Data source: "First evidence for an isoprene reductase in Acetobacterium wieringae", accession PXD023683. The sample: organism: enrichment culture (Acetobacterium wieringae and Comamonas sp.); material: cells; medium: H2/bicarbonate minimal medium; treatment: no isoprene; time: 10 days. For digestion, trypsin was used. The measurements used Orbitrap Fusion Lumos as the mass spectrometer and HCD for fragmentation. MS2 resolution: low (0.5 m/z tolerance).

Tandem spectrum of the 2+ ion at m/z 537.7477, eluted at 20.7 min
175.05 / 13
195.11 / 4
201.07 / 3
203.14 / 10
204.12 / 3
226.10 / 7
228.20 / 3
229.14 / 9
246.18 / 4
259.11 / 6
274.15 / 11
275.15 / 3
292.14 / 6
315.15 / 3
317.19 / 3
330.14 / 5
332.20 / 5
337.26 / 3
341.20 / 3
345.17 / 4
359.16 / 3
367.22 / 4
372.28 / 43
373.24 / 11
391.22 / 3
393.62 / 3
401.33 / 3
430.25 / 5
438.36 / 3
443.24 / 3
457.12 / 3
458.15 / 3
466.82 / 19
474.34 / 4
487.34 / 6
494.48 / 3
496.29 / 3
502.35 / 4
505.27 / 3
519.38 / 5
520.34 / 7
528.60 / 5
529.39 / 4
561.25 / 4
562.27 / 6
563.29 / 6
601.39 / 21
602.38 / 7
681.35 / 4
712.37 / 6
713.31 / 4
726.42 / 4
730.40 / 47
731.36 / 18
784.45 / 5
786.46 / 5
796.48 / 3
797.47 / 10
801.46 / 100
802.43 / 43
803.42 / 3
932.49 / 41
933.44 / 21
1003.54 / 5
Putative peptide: AAMAENDPQK
Match probability: 99%
Runners-up: none in contention
Mods: none; Elemental formula: C43H71N13O17S; Calculated mass: 1073.4812 Da; Intensity explained: 69%; Bond coverage: 7 of 9; Measured neutral mass: 1073.481 Da; Residues whose order the peaks leave open: P8-K10
Fragment ions: a3 at 246.18, b3 at 274.15, a4 at 317.19, b4 at 345.17, y3 at 372.28, y3 isotope at 373.24, y8++ at 466.82, b5 at 474.34, y4 at 487.34, y9++ at 502.35, y5 at 601.39, y5 isotope at 602.38, y6-H2O at 712.37, y6 at 730.40, y6 isotope at 731.36, y7-NH3 at 784.45, y7 at 801.46, y7 isotope at 802.43, y8 at 932.49, y8 isotope at 933.44, y9 at 1003.54